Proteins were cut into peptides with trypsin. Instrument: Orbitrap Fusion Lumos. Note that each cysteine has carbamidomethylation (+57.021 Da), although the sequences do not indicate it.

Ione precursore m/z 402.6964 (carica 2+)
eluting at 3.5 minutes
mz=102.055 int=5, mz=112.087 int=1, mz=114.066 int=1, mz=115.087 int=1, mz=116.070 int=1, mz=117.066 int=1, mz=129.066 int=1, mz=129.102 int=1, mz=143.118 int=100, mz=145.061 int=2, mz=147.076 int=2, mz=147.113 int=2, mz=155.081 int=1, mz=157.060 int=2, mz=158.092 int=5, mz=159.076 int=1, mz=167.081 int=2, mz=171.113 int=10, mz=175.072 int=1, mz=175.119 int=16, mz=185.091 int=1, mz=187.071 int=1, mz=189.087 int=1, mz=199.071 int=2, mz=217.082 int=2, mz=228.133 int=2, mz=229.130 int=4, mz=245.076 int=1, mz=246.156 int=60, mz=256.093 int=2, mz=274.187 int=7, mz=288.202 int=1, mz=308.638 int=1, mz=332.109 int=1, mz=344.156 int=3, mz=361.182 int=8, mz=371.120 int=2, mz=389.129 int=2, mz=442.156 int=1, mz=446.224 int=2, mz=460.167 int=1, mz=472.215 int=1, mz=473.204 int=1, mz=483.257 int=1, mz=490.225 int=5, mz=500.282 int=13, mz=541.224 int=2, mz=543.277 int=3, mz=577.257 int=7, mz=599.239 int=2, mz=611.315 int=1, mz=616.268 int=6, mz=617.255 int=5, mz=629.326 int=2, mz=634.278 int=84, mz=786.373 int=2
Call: GIGSEDAR
How sure: 99%
Modifications: none
Molecular formula: C31H53N11O14
Calculated monoisotopic mass: 803.3773 Da
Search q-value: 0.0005
Precursor neutral mass: 803.378 Da
Order not fixed by the main ion series: G1-I2
Matched peaks:
102.055  immonium E
112.087  immonium R-NH3
117.066  internal GS-CO
143.118  a2+
145.061  internal GS
158.092  y1-NH3+
159.076  internal DA-CO
171.113  b2+
175.119  y1+
187.071  internal DA
189.087  internal SE-CO
199.071  internal SE-H2O
217.082  internal SE
228.133  b3+
229.130  y2-NH3+
245.076  internal ED
246.156  y2+
308.638  y6-H2O++
332.109  internal SED
344.156  y3-NH3+
361.182  y3+
389.129  internal GSED
472.215  y4-H2O+
490.225  y4+
541.224  b6-H2O+
577.257  y5+
616.268  y6-H2O+
617.255  y6-NH3+
634.278  y6+